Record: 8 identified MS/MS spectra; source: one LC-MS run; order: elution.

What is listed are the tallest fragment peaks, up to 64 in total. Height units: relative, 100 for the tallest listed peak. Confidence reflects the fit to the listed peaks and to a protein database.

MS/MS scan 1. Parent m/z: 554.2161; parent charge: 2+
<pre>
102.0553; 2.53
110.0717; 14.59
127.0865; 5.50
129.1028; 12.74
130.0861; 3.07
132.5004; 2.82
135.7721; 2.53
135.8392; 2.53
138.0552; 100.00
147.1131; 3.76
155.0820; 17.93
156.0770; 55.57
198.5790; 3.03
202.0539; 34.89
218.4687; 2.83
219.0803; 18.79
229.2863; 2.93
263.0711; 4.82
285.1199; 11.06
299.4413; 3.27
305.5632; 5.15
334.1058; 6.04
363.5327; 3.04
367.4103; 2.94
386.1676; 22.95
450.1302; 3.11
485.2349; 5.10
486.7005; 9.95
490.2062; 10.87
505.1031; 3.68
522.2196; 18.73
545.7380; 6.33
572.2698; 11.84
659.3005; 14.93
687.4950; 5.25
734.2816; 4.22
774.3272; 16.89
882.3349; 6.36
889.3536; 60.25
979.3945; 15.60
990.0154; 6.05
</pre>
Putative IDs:
1. AM[Oxidation]DDSSVTEH - 0.99
Explained peaks: 102.0553 Imm-E; 110.0717 Imm-H; 155.0820 b2-CH4SO; 156.0770 y1; 219.0803 b2; 263.0711 internal M[Oxidation]D; 285.1199 y2; 334.1058 b3; 386.1676 y3; 485.2349 y4; 522.2196 prec-CH4SO^2+; 572.2698 y5; 659.3005 y6; 774.3272 y7; 889.3536 y8

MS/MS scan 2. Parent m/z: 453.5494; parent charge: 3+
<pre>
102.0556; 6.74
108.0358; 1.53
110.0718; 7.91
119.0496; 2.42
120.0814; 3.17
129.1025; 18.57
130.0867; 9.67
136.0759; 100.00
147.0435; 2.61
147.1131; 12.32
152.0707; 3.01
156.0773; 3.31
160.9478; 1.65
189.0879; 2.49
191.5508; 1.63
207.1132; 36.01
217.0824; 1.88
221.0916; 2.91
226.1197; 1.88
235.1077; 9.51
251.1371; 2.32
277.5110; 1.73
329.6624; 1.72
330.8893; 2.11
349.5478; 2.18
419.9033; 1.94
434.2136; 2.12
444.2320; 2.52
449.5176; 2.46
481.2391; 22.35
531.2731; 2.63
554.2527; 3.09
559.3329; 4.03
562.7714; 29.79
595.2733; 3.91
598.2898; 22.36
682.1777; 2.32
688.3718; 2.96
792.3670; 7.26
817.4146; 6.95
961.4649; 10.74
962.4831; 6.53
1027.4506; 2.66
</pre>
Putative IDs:
1. YAYGSEEQRQK - 0.99
Explained peaks: 102.0556 Imm-E; 129.1025 y1-H2O; 130.0867 y1-NH3; 136.0759 Imm-Y; 147.1131 y1; 189.0879 internal SE-CO; 207.1132 a2; 217.0824 internal SE; 221.0916 internal YG; 235.1077 b2; 481.2391 y8^2+; 554.2527 y9-NH3^2+; 559.3329 y4; 562.7714 y9^2+; 598.2898 y10^2+; 688.3718 y5; 817.4146 y6; 961.4649 y8

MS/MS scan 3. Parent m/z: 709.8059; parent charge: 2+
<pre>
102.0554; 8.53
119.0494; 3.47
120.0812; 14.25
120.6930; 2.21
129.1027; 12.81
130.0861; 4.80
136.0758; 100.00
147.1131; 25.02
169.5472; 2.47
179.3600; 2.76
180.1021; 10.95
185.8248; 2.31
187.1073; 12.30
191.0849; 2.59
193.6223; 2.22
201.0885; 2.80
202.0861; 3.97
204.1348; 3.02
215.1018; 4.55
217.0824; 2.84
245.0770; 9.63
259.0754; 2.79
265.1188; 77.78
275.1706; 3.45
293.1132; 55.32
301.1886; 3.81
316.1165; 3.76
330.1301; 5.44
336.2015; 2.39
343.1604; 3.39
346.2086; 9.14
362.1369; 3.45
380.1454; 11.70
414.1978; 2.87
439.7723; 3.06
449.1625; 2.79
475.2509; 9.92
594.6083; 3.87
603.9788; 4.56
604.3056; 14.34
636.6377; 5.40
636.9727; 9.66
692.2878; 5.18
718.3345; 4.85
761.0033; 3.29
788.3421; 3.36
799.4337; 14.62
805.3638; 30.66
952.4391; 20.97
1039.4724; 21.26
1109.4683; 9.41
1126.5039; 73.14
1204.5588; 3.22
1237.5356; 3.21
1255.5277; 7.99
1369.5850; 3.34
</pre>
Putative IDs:
1. YESSFSNEEAQK - 0.99
Explained peaks: 102.0554 Imm-E; 120.0812 Imm-F; 129.1027 y1-H2O; 130.0861 y1-NH3; 136.0758 Imm-Y; 147.1131 y1; 201.0885 internal EA; 217.0824 internal ES; 265.1188 a2; 275.1706 y2; 293.1132 b2; 330.1301 internal EEA; 346.2086 y3; 362.1369 b3-H2O; 380.1454 b3; 449.1625 b4-H2O; 475.2509 y4; 718.3345 y6; 788.3421 y7-NH3; 805.3638 y7; 952.4391 y8; 1039.4724 y9; 1109.4683 y10-NH3; 1126.5039 y10; 1237.5356 y11-H2O; 1255.5277 y11

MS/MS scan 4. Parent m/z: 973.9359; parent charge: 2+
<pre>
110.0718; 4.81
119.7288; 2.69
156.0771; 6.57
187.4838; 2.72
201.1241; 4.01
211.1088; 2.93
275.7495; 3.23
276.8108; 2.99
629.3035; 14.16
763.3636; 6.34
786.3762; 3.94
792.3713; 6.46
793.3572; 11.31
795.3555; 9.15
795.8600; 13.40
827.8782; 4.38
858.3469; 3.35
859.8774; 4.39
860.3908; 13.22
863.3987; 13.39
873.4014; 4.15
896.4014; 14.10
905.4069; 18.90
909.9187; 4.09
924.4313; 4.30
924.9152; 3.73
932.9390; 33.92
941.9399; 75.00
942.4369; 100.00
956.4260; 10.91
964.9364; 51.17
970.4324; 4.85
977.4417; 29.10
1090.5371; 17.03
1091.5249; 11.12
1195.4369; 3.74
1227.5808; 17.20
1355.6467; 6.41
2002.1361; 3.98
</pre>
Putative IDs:
1. EVESM[Oxidation]GAHLNAYSTREH - 0.99
Explained peaks: 110.0718 Imm-H; 156.0771 y1; 201.1241 a2; 211.1088 b2-H2O; 629.3035 y5; 763.3636 y14-CH4SO^2+; 792.3713 y6; 795.3555 y14^2+; 795.8600 y14^2+ 13C; 827.8782 y15-CH4SO^2+; 859.8774 y15^2+; 863.3987 y7; 896.4014 b16^2+; 941.9399 prec-CH4SO^2+; 942.4369 a9; 964.9364 prec-H2O^2+; 970.4324 b9; 977.4417 y8; 1090.5371 y9; 1227.5808 y10; 1355.6467 y12

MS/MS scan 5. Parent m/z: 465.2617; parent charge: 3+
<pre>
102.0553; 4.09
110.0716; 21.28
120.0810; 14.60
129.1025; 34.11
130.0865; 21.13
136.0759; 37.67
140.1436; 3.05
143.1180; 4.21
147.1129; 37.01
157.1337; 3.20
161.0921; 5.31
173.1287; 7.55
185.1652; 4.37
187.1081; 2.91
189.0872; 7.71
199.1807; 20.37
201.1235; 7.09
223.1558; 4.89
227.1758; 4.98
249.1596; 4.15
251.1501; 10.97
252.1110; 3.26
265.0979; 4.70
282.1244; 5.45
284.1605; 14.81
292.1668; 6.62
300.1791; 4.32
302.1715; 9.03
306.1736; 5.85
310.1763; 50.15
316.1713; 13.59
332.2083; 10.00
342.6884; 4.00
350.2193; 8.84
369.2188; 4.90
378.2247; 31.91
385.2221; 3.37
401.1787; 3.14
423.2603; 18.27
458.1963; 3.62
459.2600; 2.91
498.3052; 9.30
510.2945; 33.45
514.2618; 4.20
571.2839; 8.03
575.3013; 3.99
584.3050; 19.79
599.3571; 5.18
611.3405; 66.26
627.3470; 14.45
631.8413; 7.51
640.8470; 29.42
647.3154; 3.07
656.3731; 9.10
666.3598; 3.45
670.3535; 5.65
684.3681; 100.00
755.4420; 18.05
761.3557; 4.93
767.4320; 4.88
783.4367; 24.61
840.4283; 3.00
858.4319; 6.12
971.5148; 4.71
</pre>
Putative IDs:
1. LIRDEGVTSLYK - 0.99
Explained peaks: 102.0553 Imm-E; 129.1025 y1-H2O; 130.0865 y1-NH3; 136.0759 Imm-Y; 147.1129 y1; 161.0921 internal TS-CO; 173.1287 internal VT-CO; 189.0872 internal TS; 199.1807 a2; 201.1235 internal VT; 227.1758 b2; 284.1605 internal TSL-H2O; 292.1668 y2-H2O; 302.1715 internal TSL; 306.1736 y5^2+; 310.1763 y2; 342.6884 b6^2+; 385.2221 internal IRD; 401.1787 internal RDE; 423.2603 y3; 458.1963 internal RDEG; 459.2600 prec-H2O^3+; 498.3052 b4; 510.2945 y4; 514.2618 internal IRDE; 575.3013 y10-H2O^2+; 584.3050 y10^2+; 611.3405 y5; 627.3470 b5; 631.8413 y11-H2O^2+; 640.8470 y11^2+; 656.3731 a6; 666.3598 b6-H2O; 684.3681 b6; 755.4420 a7; 767.4320 y7; 783.4367 b7; 971.5148 b9

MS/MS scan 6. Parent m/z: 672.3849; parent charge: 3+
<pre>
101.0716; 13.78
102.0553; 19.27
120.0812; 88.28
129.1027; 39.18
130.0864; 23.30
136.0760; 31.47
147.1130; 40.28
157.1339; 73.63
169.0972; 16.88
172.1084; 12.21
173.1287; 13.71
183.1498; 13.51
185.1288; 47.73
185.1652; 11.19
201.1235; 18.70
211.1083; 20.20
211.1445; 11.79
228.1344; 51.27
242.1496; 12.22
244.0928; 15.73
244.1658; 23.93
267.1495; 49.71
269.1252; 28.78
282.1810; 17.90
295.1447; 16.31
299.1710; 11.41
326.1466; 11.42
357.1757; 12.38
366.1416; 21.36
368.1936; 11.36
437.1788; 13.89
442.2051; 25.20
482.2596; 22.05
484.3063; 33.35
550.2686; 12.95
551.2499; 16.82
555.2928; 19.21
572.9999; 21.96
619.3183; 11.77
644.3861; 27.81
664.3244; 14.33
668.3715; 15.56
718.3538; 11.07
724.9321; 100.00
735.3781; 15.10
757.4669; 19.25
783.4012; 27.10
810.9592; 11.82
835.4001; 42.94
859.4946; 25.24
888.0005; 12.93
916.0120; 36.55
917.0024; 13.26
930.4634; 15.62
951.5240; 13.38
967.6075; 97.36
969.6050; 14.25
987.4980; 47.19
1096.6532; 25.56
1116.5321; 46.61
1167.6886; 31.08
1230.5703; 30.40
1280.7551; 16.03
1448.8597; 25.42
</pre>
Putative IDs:
1. IAGGPGNPALAEPLIQNVRK - 0.99
Explained peaks: 101.0716 Imm-Q; 102.0553 Imm-E; 129.1027 y1-H2O; 130.0864 y1-NH3; 147.1130 y1; 157.1339 a2; 185.1288 b2; 242.1496 b3; 269.1252 internal PGN; 282.1810 internal PAL; 299.1710 b4; 326.1466 internal GPGN; 482.2596 internal PALAE; 484.3063 y8^2+; 550.2686 b7-NH3; 644.3861 y5; 718.3538 b9-NH3; 724.9321 y13^2+; 735.3781 b9; 757.4669 y6; 916.0120 y18^2+; 951.5240 y19^2+; 967.6075 y8; 1096.6532 y9; 1167.6886 y10; 1448.8597 y13

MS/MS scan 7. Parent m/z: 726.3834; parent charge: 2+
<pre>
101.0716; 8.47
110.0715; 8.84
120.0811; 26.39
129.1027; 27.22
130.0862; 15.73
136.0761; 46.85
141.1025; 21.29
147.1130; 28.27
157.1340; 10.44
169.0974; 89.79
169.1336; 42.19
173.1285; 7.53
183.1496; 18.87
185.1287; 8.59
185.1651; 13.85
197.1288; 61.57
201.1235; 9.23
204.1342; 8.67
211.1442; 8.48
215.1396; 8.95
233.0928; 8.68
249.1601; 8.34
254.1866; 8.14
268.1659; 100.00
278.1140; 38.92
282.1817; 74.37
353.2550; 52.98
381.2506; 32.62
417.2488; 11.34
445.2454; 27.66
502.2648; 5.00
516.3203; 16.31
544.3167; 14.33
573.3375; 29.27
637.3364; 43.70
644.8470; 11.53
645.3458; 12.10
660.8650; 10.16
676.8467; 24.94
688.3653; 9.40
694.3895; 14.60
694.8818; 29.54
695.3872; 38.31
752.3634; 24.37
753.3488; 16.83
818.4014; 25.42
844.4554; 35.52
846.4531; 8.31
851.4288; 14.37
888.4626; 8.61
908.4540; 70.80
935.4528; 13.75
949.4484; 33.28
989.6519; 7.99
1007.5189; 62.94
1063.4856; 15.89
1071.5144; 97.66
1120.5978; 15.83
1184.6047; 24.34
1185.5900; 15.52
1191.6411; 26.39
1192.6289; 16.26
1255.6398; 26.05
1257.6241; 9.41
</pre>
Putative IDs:
1. VPAIYGVDTRM[Oxidation]LT - 0.99
Explained peaks: 136.0761 Imm-Y; 169.1336 a2; 197.1288 b2; 215.1396 y2-H2O; 268.1659 b3; 282.1817 internal PAI; 353.2550 a4; 381.2506 b4; 445.2454 internal PAIY; 502.2648 internal PAIYG; 516.3203 a5; 544.3167 b5; 573.3375 y5-CH4SO; 637.3364 y5; 644.8470 y12-CH4SO^2+; 645.3458 y12-CH4SO^2+ 13C; 676.8467 y12^2+; 688.3653 y6-CH4SO; 694.3895 prec-CH4SO^2+; 752.3634 y6; 844.4554 y8-CH4SO; 851.4288 y7; 908.4540 y8; 1007.5189 y9-CH4SO; 1071.5144 y9; 1120.5978 y10-CH4SO; 1184.6047 y10; 1191.6411 y11-CH4SO; 1255.6398 y11

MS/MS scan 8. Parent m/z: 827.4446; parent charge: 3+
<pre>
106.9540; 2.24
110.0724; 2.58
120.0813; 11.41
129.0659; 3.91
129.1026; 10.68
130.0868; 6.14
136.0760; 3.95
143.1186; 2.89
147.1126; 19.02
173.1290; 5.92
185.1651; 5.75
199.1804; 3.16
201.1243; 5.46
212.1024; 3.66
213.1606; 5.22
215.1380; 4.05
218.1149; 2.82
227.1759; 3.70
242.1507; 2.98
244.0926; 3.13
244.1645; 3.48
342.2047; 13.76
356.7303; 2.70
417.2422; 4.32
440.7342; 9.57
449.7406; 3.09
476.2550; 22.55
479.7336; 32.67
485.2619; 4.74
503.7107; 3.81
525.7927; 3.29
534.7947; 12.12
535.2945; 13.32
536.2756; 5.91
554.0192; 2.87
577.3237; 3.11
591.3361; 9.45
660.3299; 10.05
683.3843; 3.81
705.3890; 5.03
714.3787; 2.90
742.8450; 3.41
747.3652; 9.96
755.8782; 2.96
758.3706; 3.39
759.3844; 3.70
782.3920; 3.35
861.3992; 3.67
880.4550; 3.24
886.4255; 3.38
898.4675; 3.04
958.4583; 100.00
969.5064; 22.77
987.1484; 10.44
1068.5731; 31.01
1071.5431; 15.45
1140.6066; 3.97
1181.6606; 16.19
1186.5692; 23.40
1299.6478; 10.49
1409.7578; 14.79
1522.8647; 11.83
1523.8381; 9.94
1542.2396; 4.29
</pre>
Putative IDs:
1. ERLVGQGASAVLLDLPNSGGEAQAK - 0.99
Explained peaks: 129.0659 internal GA; 129.1026 y1-H2O; 130.0868 y1-NH3; 147.1126 y1; 185.1651 internal LV-CO; 199.1804 internal LL-CO; 201.1243 y2-NH3; 212.1024 internal PN; 213.1606 internal LV; 227.1759 internal LL; 244.0926 internal GGE; 342.2047 internal LLD; 417.2422 y4; 440.7342 b9-H2O^2+; 449.7406 b9^2+; 476.2550 b10-H2O^2+; 479.7336 y10^2+; 485.2619 b10^2+; 525.7927 b11-H2O^2+; 534.7947 b11^2+; 535.2945 b11^2+ 13C; 536.2756 y11^2+; 591.3361 b12^2+; 660.3299 y7; 683.3843 b6; 705.3890 b14^2+; 747.3652 y8; 861.3992 y9; 880.4550 b9-H2O; 898.4675 b9; 958.4583 y10; 969.5064 b10; 1068.5731 b11; 1071.5431 y11; 1181.6606 b12; 1186.5692 y12; 1299.6478 y13; 1409.7578 b14; 1522.8647 b15

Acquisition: Derived from Homo sapiens. Dissociation method: HCD.